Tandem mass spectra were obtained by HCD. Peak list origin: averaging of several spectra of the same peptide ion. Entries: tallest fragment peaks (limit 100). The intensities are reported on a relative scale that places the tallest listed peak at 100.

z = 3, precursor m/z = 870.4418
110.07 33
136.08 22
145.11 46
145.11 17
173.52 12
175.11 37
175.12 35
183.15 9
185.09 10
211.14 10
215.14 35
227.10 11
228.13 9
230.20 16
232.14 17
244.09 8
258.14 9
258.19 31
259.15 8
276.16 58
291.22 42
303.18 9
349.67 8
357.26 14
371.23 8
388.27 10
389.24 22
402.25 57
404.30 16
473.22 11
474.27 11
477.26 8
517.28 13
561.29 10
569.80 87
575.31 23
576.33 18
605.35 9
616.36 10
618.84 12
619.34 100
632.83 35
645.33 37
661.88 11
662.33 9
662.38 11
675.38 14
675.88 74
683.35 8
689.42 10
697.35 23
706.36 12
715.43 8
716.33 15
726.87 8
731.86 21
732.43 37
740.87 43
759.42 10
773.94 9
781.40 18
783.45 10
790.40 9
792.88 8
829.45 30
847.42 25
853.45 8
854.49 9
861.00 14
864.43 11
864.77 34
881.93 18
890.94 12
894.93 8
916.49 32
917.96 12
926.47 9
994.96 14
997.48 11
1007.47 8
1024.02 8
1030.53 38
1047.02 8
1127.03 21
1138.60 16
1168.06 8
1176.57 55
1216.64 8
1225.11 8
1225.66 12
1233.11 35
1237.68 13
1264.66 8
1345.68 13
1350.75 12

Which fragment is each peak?
- y1, 175.12
- y2, 303.18
- y3, 402.25
- y5, 645.33
- y7, 829.45
- y8, 916.49
- y9, 1030.53
- y11, 1216.64
- y12, 1345.68
- y17(2+), 997.48
- y19(2+), 1127.03
- y20(2+), 1176.57
- b1, 258.19
- b2, 357.26
- b4, 616.36
- b5, 715.43
- b8(2+), 575.31
- b9, 1264.66
- b9(2+), 632.83
- b10(2+), 697.35
- b11(2+), 740.87
- b12(2+), 790.40
- b13(2+), 847.42
- b14(2+), 890.94
- b15(2+), 926.47
- y20-NH3(2+), 1168.06
- b11-H2O(2+), 731.86
- b12-H2O(2+), 781.40
- b14-H2O(2+), 881.93
- a1, 230.20
- prec-H2O(3+), 864.43
- prec-NH3(3+), 864.77
- int. VQ, 228.13
- int. QD, 244.09
- imm Y, 136.08
- whole tag, 145.11

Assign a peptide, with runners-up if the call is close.
(itraq4)-IVC(cam)VVRYDDESVNSAIQDVQR, probability 99%

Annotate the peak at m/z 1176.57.
The peak at m/z 1176.57 comes from y20(2+), that is, the last 20 residues (VCVVRYDDESVNSAIQDVQR), charge 2+.

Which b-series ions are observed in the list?
b1, b2, b4, b5, b8, b9, b10, b11, b12, b13, b14 and b15.

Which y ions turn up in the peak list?
y1, y2, y3, y5, y7, y8, y9, y11, y12, y17, y19 and y20.